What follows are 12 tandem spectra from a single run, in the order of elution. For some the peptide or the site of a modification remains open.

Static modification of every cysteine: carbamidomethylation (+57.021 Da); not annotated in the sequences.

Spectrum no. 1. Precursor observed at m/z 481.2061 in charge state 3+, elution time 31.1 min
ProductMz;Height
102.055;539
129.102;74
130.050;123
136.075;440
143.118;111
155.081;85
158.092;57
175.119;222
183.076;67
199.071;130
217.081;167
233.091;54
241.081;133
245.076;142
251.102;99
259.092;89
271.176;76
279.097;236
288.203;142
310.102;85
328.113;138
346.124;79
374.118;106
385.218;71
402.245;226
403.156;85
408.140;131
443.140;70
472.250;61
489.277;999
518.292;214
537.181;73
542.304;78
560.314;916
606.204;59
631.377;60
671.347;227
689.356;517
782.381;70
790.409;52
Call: YDEESEEASNLR
Assignment confidence: 99%
Assigned peaks:
- y4, 489.277
- y5, 560.314
- imm. E, 102.055
- y6, 689.356
- imm. Y, 136.075
- b2, 279.097
- y6-H2O, 671.347
- y3, 402.245
- y1, 175.119
- int ES, 217.081
- int DE, 245.076
- y2, 288.203
- int EES-H2O, 328.113
- int EE-H2O, 241.081
- b3, 408.140
- int ES-H2O, 199.071
- int DEE, 374.118
- a2, 251.102
- int EE, 259.092
- int EES, 346.124
- y5-H2O, 542.304
- y2-NH3, 271.176
- b4, 537.181
- y3-NH3, 385.218
- y4-NH3, 472.250
- b5-H2O, 606.204
- y1-NH3, 158.092

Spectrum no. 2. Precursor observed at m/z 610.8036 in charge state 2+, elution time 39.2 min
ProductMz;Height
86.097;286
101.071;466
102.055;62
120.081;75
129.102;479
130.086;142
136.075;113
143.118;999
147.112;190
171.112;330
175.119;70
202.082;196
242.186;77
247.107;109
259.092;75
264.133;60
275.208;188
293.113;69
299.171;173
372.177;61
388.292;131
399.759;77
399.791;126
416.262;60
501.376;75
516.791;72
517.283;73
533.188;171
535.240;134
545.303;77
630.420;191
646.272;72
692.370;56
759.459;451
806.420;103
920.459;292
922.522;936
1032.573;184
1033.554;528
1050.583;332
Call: SNVNNFEAIGR
Assignment confidence: 90%
Assigned peaks:
- y8, 920.459
- imm. L/I, 86.097
- b2, 202.082
- y7, 806.420
- y5, 545.303
- imm. F, 120.081
- y1, 175.119
- imm. E, 102.055
- y4, 416.262
- y6, 692.370
Looks chimeric with: AVQYEELLKK, 2+, precursor 610.85. Ions: y1 147.112, b2 171.112, y2 275.208, b3 299.171, y3 388.292, y4 501.376, y5 630.420, y6 759.459, y7 922.522, y8 1050.583

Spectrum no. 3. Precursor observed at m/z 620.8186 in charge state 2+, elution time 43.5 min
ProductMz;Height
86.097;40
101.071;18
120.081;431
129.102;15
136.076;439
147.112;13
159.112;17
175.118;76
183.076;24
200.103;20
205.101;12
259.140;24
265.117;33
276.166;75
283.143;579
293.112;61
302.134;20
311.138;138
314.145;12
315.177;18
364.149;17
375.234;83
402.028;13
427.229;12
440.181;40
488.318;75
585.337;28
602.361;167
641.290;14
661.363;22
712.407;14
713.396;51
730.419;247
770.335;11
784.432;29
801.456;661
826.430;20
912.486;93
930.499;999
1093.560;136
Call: FYEAQNLVTR
Assignment confidence: 99%
Assigned peaks:
- y8, 930.499
- y7, 801.456
- a2, 283.143
- imm. Y, 136.076
- imm. F, 120.081
- y6, 730.419
- y5, 602.361
- b2, 311.138
- y9, 1093.560
- y8-H2O, 912.486
- y3, 375.234
- y1, 175.118
- y2, 276.166
- y4, 488.318
- int YE, 293.112
- y6-NH3, 713.396
- b3, 440.181
- imm. L/I, 86.097
- int YE-CO, 265.117
- y7-NH3, 784.432
- y5-NH3, 585.337
- y2-NH3, 259.140
- int AQ, 200.103
- imm. Q, 101.071
- int YEA, 364.149
- y6-H2O, 712.407
- int AQNL, 427.229
- int AQN, 314.145

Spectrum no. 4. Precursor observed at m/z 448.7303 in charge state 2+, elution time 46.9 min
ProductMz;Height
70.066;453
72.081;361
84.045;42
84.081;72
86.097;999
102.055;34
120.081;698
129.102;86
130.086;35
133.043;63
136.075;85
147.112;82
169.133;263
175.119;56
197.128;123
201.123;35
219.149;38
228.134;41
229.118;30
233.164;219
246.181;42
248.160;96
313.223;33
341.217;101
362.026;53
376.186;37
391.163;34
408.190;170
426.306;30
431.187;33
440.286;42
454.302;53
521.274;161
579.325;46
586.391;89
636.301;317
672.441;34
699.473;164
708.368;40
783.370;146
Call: LFDLCTK
Assignment confidence: 99%
Assigned peaks:
- imm. L/I, 86.097
- imm. F, 120.081
- y5, 636.301
- a2, 233.164
- y3, 408.190
- y4, 521.274
- y6, 783.370
- y2, 248.160
- y1-H2O, 129.102
- y1, 147.112
- imm. K-NH3, 84.081
- imm. C(cam), 133.043
- b3, 376.186
- y1-NH3, 130.086
- int DL-CO, 201.123
- y3-NH3, 391.163
- int DL, 229.118

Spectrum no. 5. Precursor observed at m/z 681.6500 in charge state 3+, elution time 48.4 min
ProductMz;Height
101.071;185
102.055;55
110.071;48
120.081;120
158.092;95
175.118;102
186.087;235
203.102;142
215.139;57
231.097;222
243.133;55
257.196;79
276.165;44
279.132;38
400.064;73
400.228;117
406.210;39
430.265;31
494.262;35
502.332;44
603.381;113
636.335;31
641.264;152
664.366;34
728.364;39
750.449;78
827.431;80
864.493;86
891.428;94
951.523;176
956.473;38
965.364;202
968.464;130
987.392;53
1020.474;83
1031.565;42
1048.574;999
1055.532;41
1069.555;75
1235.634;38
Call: HSDPGFVTSFGSSTSSLSSR
Assignment confidence: 60%
Assigned peaks:
- b6, 641.264
- y10, 968.464
- imm. F, 120.081
- y1, 175.118
- y1-NH3, 158.092
- imm. H, 110.071
- y6, 636.335
Looks chimeric with: TEIEYYAM[Oxidation]LSK, 2+, precursor 682.32. Ions: b2 231.097, y4 494.262, y6 728.364, y7 891.428, y8 1020.474

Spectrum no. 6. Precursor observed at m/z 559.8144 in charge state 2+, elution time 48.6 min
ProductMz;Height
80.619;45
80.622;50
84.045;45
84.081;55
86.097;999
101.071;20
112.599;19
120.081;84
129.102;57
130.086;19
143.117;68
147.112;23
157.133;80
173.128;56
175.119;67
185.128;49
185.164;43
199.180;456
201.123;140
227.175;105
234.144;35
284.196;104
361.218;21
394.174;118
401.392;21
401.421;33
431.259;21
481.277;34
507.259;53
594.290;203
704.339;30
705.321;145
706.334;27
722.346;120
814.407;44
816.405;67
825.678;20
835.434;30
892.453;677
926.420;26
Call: LIGIQSLCSK
Assignment confidence: 99%
Assigned peaks:
- imm. L/I, 86.097
- y8, 892.453
- a2, 199.180
- y5, 594.290
- y6-NH3, 705.321
- int SL, 201.123
- y6, 722.346
- y3, 394.174
- b2, 227.175
- b3, 284.196
- y1-H2O, 129.102
- int SL-CO, 173.128
- imm. K-NH3, 84.081
- y4, 507.259
- imm. Q-NH3, 84.045
- y2, 234.144
- y6-H2O, 704.339
- y7, 835.434
- y1, 147.112
- imm. Q, 101.071
- y1-NH3, 130.086

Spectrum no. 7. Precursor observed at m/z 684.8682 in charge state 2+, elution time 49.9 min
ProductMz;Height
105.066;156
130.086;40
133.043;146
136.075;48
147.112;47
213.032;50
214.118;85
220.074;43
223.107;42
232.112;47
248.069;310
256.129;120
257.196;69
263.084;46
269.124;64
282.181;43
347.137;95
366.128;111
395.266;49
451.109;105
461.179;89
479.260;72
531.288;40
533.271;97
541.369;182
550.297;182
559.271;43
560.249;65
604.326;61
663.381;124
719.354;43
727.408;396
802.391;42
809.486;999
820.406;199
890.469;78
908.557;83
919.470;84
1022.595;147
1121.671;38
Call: SCVNVPGNPLAIK
Assignment confidence: 99%
Assigned peaks:
- y8, 809.486
- b2, 248.069
- int PGNPLA, 550.297
- y5, 541.369
- y10, 1022.595
- imm. C(cam), 133.043
- b3, 347.137
- b4, 461.179
- int VN, 214.118
- y9, 908.557
- int PGNPL, 479.260
- b5, 560.249
- int PGN, 269.124
- int PLAI, 395.266
- y1, 147.112
- a2, 220.074
- int PLA, 282.181
- y1-NH3, 130.086
- y11, 1121.671

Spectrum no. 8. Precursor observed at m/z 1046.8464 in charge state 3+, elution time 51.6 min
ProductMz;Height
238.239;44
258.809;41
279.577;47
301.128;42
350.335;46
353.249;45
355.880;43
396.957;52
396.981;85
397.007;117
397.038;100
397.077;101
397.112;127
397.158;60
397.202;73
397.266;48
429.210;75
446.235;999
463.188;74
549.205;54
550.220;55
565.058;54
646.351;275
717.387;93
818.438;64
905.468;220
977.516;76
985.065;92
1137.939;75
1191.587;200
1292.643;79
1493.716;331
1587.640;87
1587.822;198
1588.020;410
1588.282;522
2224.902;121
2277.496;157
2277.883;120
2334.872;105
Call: LM[Oxidation]SDSISATTPQGVQLSNTSQASTASLPSSR
Assignment confidence: 90%
Assigned peaks:
- y4, 446.235
- y15, 1493.716
- y6, 646.351
- y9, 905.468
- y12, 1191.587
- y7, 717.387
- y13, 1292.643
- y4-NH3, 429.210
- b4, 463.188
- y8, 818.438
- b5, 550.220

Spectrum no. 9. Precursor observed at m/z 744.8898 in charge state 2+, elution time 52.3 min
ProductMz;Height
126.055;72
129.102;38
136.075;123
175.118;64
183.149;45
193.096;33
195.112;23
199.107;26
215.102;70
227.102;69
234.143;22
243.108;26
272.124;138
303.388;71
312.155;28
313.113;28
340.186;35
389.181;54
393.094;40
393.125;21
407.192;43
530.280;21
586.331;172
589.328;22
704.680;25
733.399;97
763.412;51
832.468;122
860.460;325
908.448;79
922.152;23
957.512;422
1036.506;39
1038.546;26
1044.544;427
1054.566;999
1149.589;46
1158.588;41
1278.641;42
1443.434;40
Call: LPELQSTMQNLSK
Assignment confidence: 90%
Assigned peaks:
- y8, 908.448
- y10, 1149.589
- a2, 183.149
- y11, 1278.641
- y9, 1036.506
- y1-H2O, 129.102
- b3, 340.186
- y5, 589.328
- y2, 234.143
Looks chimeric with: VDGYPPPTVTWTR, 2+, precursor 744.88. Ions: y1 175.118, b2 215.102, b3 272.124, y6 763.412, y7 860.460, y8 957.512, y9 1054.566

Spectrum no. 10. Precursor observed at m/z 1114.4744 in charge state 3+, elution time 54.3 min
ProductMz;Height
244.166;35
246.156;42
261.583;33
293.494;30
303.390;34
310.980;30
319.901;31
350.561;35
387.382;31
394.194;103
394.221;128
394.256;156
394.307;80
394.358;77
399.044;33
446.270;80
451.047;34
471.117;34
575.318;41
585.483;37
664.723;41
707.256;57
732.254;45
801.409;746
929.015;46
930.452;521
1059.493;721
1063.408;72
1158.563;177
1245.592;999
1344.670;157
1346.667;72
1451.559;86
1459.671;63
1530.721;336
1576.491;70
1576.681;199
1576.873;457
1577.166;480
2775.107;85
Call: VEDESM[Oxidation]VEQQDGDM[Oxidation]SVADVSVEEPEESIAR
Assignment confidence: 90%
Assigned peaks:
- y11, 1245.592
- y7, 801.409
- y9, 1059.493
- y8, 930.452
- y14, 1530.721
- y10, 1158.563
- y12, 1344.670
- y4, 446.270
- y13, 1459.671
- b6, 707.256
- y2, 246.156
- y5, 575.318

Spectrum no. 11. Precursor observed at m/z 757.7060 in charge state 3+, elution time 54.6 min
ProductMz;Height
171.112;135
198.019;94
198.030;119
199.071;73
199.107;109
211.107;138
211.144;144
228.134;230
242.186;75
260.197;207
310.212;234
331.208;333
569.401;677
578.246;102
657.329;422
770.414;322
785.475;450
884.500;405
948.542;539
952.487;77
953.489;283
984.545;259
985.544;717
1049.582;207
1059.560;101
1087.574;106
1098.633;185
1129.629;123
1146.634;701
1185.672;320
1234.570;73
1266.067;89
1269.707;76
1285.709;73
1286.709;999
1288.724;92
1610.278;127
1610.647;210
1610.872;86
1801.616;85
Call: VSSYNDVGSSEPTYSEPLVIK
Assignment confidence: 90%
Assigned peaks:
- y10, 1146.634
- y5, 569.401
- y8, 948.542
- y7, 785.475
- int PLV, 310.212
- y2, 260.197
- y9, 1049.582
- y10-NH3, 1129.629
- int PTYSE, 578.246
- y2-H2O, 242.186
Looks chimeric with: VQTSLTLINPDVGR, 2+, precursor 756.92. Ions: b2 228.134, y3 331.208, y6 657.329, y7 770.414, y9 984.545, y12 1285.709

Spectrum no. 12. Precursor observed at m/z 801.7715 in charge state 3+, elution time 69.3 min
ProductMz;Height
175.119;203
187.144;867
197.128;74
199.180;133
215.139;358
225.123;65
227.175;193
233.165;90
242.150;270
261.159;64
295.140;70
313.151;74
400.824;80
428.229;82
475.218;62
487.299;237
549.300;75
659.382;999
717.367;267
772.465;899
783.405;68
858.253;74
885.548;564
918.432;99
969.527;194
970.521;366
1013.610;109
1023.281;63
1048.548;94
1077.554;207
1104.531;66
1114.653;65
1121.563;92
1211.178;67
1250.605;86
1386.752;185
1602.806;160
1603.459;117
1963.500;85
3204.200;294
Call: TIIDYPNTVGTNTQLITALQAR
Assignment confidence: 90%
Assigned peaks:
- y6, 659.382
- y7, 772.465
- a2, 187.144
- y8, 885.548
- b2, 215.139
- int QL, 242.150
- y4, 487.299
- y1, 175.119
- int II, 227.175
- y13, 1386.752
- int II-CO, 199.180
- y9, 1013.610
- int PNT, 313.151
- b2-H2O, 197.128
- int PNT-H2O, 295.140
- y10, 1114.653

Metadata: The biological source of the sample is Schistosoma mansoni. Recorded for this sample: material: esophageal fragment of adult worm; time: adult, 45 days after mouse infection. Digestion protease: trypsin. Data acquired on Q Exactive HF.